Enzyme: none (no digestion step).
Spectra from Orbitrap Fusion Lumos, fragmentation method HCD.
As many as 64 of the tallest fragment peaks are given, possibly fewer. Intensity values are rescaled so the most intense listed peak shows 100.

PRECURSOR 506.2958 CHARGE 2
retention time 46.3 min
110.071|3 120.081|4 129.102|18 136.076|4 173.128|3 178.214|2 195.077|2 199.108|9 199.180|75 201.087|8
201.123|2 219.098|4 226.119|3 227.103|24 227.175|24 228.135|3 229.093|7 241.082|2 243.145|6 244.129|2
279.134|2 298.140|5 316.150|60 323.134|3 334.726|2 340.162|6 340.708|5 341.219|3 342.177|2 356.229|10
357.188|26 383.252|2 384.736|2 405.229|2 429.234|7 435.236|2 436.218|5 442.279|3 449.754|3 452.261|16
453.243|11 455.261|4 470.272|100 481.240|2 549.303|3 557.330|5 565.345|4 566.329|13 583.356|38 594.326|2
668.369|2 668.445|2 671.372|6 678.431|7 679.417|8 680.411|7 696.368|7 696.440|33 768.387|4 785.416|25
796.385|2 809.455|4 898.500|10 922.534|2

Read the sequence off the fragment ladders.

Precursor neutral mass is 1010.577 Da (m/z 506.2958, charge state 2+).

In the y series, reading runs from the C-terminus and begins at water plus a proton (19.018):
y2 219.098: +200.080 = maybe A + E, or C + P; order not shown
y3 316.150: +97.052 = P
y4 429.234: +113.084 = L/I
y5 557.330: +128.096 = K
y6 671.372: +114.042 = N
y7 785.416: +114.044 = N
y8 898.500: +113.084 = L/I
How far from the last y ion to MH+? 113.08 = L/I

For the b series, read from the N-terminus and start from a proton (1.007):
b2 227.175: +226.168 = possibly L/I + L/I
b3 341.219: +114.044 = N
b4 455.261: +114.042 = N
b5 583.356: +128.095 = K
b6 696.440: +113.084 = L/I
b8 922.534: +226.094 = maybe E + P; order not shown
Taking water and the last b ion from MH+ leaves 71.04 = A

Joining the ladders at b 922.534 and y 219.098: 129.04 = E

Matched peptide: ILNNKIPEA. Calculated mass: 1010.576 Da. Telling L from I takes more than these masses.

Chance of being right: 99%
Annotation:
| m/z | ion |
|---|---|
| 470.272 | LNNK internal |
| 199.180 | a2 |
| 316.150 | y3 |
| 583.356 | b5 |
| 696.440 | b6 |
| 357.188 | NNK internal |
| 785.416 | y7 |
| 227.175 | b2 |
| 227.103 | PE internal |
| 566.329 | b5-NH3 |
| 898.500 | y8 |
| 356.229 | NKI internal |
| 199.108 | PE-CO internal |
| 679.417 | b6-NH3 |
| 201.087 | y2-H2O |
| 429.234 | y4 |
| 678.431 | b6-H2O |
| 229.093 | NN internal |
| 671.372 | y6 |
| 243.145 | NK internal |
| 557.330 | y5 |
| 298.140 | y3-H2O |
| 565.345 | b5-H2O |
| 768.387 | y7-NH3 |
| 455.261 | b4 |
| 219.098 | y2 |
| 228.135 | LN internal |
| 341.219 | b3 |
| 449.754 | y8++ |
| 922.534 | b8 |
| 668.445 | a6 |
| 342.177 | LNN internal |